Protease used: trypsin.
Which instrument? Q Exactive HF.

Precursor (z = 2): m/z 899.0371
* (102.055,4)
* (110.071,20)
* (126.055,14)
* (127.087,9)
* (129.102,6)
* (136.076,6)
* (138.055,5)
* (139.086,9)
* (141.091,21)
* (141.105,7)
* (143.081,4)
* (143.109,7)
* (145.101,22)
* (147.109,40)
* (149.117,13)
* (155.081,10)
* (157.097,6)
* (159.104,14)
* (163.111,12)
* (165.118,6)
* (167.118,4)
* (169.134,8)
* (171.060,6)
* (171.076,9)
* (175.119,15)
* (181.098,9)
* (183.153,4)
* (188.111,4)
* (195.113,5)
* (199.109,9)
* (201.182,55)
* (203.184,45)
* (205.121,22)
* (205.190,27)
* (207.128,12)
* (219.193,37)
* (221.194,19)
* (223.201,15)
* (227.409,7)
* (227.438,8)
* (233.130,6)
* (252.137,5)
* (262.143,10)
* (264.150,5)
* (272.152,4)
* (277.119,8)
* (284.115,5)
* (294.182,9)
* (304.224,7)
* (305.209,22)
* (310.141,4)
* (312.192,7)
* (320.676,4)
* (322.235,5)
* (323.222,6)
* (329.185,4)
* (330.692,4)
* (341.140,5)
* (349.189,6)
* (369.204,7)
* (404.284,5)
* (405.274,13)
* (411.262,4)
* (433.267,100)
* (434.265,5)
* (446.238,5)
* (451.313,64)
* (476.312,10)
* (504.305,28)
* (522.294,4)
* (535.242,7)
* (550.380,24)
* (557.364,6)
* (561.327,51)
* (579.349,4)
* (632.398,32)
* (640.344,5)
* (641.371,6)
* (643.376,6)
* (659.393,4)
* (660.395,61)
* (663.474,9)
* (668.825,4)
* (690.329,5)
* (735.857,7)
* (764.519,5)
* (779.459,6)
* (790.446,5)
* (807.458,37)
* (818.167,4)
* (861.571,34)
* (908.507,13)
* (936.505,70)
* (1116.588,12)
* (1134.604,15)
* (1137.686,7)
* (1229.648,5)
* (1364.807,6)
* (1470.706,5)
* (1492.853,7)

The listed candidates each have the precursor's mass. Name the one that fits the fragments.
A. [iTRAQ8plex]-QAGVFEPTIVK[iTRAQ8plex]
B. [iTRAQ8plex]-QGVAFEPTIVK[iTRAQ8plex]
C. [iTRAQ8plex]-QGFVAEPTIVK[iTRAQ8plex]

Answer: A
Matched b and y ion counts: 14 for A, 12 for B and 10 for C.

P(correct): 99%
Interpreted peaks: 102.055 Imm-E | 129.102 internal GV-CO | 157.097 internal GV | 181.098 internal PT-H2O | 199.109 internal PT | 277.119 internal FE | 294.182 internal PTI-H2O | 305.209 tag ion | 312.192 internal PTI | 405.274 a1 | 433.267 b1 | 451.313 y1 | 476.312 a2 | 504.305 b2 | 550.380 y2 | 561.327 b3 | 632.398 a4 | 643.376 b4-NH3 | 660.395 b4 | 663.474 y3 | 764.519 y4 | 790.446 b5-NH3 | 807.458 b5 | 861.571 y5 | 908.507 a6 | 936.505 b6 | 1116.588 b8-H2O | 1134.604 b8 | 1137.686 y7 | 1364.807 y10